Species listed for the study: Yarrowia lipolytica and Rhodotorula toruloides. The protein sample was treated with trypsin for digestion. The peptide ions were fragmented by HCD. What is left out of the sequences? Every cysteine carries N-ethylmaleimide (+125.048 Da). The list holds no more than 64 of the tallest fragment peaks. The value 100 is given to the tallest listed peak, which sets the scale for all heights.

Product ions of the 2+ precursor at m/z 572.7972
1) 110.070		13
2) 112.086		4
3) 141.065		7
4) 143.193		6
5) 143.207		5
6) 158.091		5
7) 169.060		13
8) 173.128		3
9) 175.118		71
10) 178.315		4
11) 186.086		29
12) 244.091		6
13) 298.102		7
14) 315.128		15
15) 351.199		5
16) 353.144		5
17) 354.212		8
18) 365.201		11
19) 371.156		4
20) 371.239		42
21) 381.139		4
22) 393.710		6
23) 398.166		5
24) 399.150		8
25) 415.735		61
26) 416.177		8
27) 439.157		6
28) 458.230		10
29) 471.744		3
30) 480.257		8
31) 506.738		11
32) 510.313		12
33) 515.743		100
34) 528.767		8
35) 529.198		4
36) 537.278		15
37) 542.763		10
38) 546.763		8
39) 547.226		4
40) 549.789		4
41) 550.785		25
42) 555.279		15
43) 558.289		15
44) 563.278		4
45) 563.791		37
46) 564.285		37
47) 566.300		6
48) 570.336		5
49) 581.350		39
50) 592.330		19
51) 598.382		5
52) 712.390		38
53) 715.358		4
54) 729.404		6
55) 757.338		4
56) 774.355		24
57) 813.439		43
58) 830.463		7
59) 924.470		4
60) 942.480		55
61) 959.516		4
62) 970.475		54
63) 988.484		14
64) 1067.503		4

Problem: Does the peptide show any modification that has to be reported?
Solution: Modifications to report: none.

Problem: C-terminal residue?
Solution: It is arginine (R).

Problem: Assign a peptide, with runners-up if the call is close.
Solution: ANETMARPVR (very high)

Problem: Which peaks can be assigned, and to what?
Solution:
y1	175.12
y7^2	415.74
y8-NH3	942.48
b9	970.48
y7-NH3	813.44
y3	371.24
y5-NH3	581.35
y6-NH3	712.39
precursor-NH3^2	564.29
precursor-H2O^2	563.79
b2	186.09
b7	774.36
b3	315.13
y9^2	537.28
b2-NH3	169.06
y4-NH3	510.31
y8^2	480.26
y9-NH3^2	528.77
b4	416.18
b4-NH3	399.15
y3-NH3	354.21
y7	830.46
b3-NH3	298.10
int NE	244.09
a2	158.09
b4-H2O	398.17
y5	598.38
imm(R-NH3)	112.09
y8	959.52
y8-NH3^2	471.74

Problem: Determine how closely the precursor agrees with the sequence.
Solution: The error is -1.8 ppm relative to the theoretical m/z of 572.7982.

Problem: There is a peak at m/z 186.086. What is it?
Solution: The signal at m/z 186.086 corresponds to b2, namely the first 2 residues (AN), charge 1+.